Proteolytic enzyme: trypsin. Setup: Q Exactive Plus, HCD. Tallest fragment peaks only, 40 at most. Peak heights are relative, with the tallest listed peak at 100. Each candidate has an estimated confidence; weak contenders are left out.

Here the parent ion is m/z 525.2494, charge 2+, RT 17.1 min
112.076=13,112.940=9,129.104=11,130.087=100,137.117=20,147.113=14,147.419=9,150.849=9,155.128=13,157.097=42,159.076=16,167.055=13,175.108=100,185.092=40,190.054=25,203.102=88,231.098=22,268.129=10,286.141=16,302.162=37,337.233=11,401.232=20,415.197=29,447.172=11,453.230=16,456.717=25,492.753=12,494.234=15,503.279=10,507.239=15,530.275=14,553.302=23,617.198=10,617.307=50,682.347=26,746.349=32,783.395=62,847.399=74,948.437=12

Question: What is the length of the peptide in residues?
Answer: Residue count: 9.

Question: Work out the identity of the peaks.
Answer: y1-H2O (137.117), y1 (155.128), a2 (175.108), b2-H2O (185.092), b2 (203.102), int. TE (231.098), b3-H2O (286.141), y2 (302.162), y3-CH4SO (337.233), y3 (401.232), y7-H2O^2 (415.197), int. TESE (447.172), y4 (530.275), y5 (617.307), y6-CH4SO (682.347), y6 (746.349), y7-CH4SO (783.395), y7 (847.399), y8 (948.437)

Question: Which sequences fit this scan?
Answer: TTTESEVM(ox)K(+8) [near certain]

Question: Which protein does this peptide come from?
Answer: C-1-tetrahydrofolate synthase, cytoplasmic (MTHFD1, P11586), residues 75 to 83.